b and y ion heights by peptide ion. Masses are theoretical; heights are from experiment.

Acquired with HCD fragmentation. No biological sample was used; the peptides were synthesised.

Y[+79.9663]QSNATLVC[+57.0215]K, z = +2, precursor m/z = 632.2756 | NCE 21
147.1128 10 <y1>, 307.1435 42 <y2>, 372.0955 67 <b2>, 406.2119 22 <y3>, 459.1275 6 <b3>, 510.7608 6 <y9++>, 519.2960 14 <y4>, 573.1705 1 <b4>, 620.3436 26 <y5>, 644.2076 15 <b5>,
691.3807 18 <y6>, 745.2552 4 <b6>, 805.4236 19 <y7>, 858.3394 6 <b7>, 892.4557 100 <y8>, 957.4077 12 <b8>, 1117.4384 5 <b9>

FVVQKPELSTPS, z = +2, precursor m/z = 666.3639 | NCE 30
203.1026 100 <y2>, 247.1441 23 <b2>, 304.1503 7 <y3>, 346.2125 5 <b3>, 474.2711 5 <b4>, 602.3661 2 <b5>, 730.3618 3 <y7>, 828.4614 1 <b7>, 858.4567 6 <y8>, 941.5455 4 <b8>,
986.5153 2 <y9>, 1028.5775 3 <b9>, 1085.5837 8 <y10>, 1129.6252 11 <b10>

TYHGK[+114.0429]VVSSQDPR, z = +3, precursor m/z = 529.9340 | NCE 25
175.1190 2 <y1>, 265.1183 2 <b2>, 272.1717 100 <y2>, 301.6483 2 <y5++>, 345.1643 4 <y6++>, 351.1719 3 <b5++>, 387.1987 8 <y3>, 394.6985 3 <y7++>, 400.7061 15 <b6++>, 402.1772 9 <b3>,
444.2327 3 <y8++>, 450.2403 31 <b7++>, 493.7563 11 <b8++>, 515.2573 11 <y4>, 537.2723 2 <b9++>, 565.3016 1 <y9++>, 593.8124 4 <y10++>, 601.3016 4 <b10++>, 602.2892 24 <y5>, 658.8151 53 <b11++>,
662.3419 13 <y11++>, 689.3213 67 <y6>, 701.3365 7 <b5>, 743.8735 1 <y12++>, 788.3897 15 <y7>, 800.4050 18 <b6>, 887.4581 3 <y8>, 899.4734 14 <b7>, 986.5054 4 <b8>

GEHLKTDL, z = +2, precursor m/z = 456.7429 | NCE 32
132.1019 31 <y1>, 187.0713 13 <b2>, 247.1288 23 <y2>, 324.1302 80 <b3>, 333.6821 6 <b6++>, 348.1765 7 <y3>, 363.7109 100 <y6++>, 391.1956 34 <b7++>, 437.2143 29 <b4>, 476.2715 39 <y4>,
565.3093 13 <b5>, 589.3555 31 <y5>, 666.3569 8 <b6>, 726.4145 19 <y6>, 781.3839 12 <b7>

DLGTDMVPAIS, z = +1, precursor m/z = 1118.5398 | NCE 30
219.1339 30 <y2>, 229.1183 13 <b2>, 286.1397 9 <b3>, 290.1711 5 <y3>, 387.2238 100 <y4>, 486.2922 10 <y5>, 502.2144 32 <b5>, 633.2549 71 <b6>, 732.3232 39 <b7>, 900.4131 4 <b9>

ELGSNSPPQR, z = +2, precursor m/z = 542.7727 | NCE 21
175.1190 11 <y1>, 243.1339 21 <b2>, 300.1554 3 <b3>, 303.1775 2 <y2>, 349.6826 2 <y6++>, 387.1874 5 <b4>, 393.1987 3 <y7++>, 400.2303 14 <y3>, 421.7094 16 <y8++>, 478.2514 5 <y9++>,
497.2831 100 <y4>, 501.2303 6 <b5>, 584.3151 46 <y5>, 588.2624 10 <b6>, 698.3580 20 <y6>, 785.3900 8 <y7>, 842.4115 45 <y8>, 910.4265 2 <b9>

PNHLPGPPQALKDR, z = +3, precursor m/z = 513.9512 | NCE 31
175.1190 14 <y1>, 212.1030 6 <b2>, 290.1459 2 <y2>, 301.6847 2 <y5++>, 308.6637 4 <b6++>, 349.1619 26 <b3>, 357.1901 12 <b7++>, 405.7165 4 <b8++>, 414.2403 10 <y7++>, 418.2408 7 <y3>,
462.2459 25 <b4>, 462.7667 52 <y8++>, 469.7458 4 <b9++>, 491.2774 15 <y9++>, 531.3250 12 <y4>, 539.8038 100 <y10++>, 559.2987 2 <b5>, 596.3458 15 <y11++>, 602.3621 23 <y5>, 616.3202 20 <b6>,
664.8753 4 <y12++>, 730.4206 11 <y6>, 827.4734 37 <y7>, 924.5261 3 <y8>, 981.5476 5 <y9>, 1009.5214 1 <b10>, 1078.6003 9 <y10>

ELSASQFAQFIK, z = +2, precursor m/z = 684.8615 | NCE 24
147.1128 57 <y1>, 243.1339 52 <b2>, 260.1969 23 <y2>, 330.1660 19 <b3>, 401.2031 8 <b4>, 407.2653 42 <y3>, 441.2476 3 <y7++>, 484.7636 14 <y8++>, 488.2351 7 <b5>, 520.2822 6 <y9++>,
535.3239 33 <y4>, 563.7982 26 <y10++>, 606.3610 55 <y5>, 616.2937 6 <b6>, 620.3402 6 <y11++>, 753.4294 83 <y6>, 763.3621 5 <b7>, 834.3992 4 <b8>, 881.4880 48 <y7>, 962.4578 5 <b9>,
968.5200 100 <y8>, 1039.5571 35 <y9>, 1109.5262 7 <b10>, 1126.5891 96 <y10>, 1222.6102 6 <b11>

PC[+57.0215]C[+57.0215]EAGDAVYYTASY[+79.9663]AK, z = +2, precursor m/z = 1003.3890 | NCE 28
147.1128 4 <y1>, 218.1499 11 <y2>, 258.0907 53 <b2>, 418.1213 32 <b3>, 461.1796 17 <y3>, 547.1639 41 <b4>, 548.2116 39 <y4>, 618.2010 33 <b5>, 619.2487 36 <y5>, 675.2225 11 <b6>,
720.2964 51 <y6>, 790.2495 43 <b7>, 861.2866 26 <b8>, 883.3597 53 <y7>, 954.8626 13 <y16++>, 960.3550 27 <b9>, 1046.4231 100 <y8>, 1123.4183 23 <b10>, 1145.4915 30 <y9>, 1216.5286 31 <y10>,
1286.4817 5 <b11>, 1331.5555 19 <y11>, 1388.5770 59 <y12>, 1459.6141 37 <y13>, 1748.6874 24 <y15>

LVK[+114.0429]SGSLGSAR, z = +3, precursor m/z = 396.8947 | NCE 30
167.0977 2 <y3++>, 175.1190 9 <y1>, 213.1598 7 <b2>, 246.1561 6 <y2>, 252.1505 2 <y5++>, 333.1881 11 <y3>, 390.2096 100 <y4>, 455.2976 2 <b3>, 488.7621 6 <y9++>, 503.2936 16 <y5>,
538.2964 1 <y10++>, 590.3256 4 <y6>, 599.3511 1 <b5>, 647.3471 10 <y7>, 686.3832 7 <b6>, 734.3792 18 <y8>

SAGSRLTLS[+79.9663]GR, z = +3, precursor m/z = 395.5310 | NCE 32
159.0764 97 <b2>, 175.1190 100 <y1>, 216.0979 5 <b3>, 232.1404 43 <y2>, 513.7582 11 <y9++>

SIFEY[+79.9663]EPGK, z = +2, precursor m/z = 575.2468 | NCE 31
147.1128 4 <y1>, 201.1234 30 <b2>, 204.1343 3 <y2>, 301.1870 51 <y3>, 348.1918 3 <b3>, 430.2296 5 <y4>, 475.1888 34 <y7++>, 673.2593 45 <y5>, 802.3019 32 <y6>, 949.3703 100 <y7>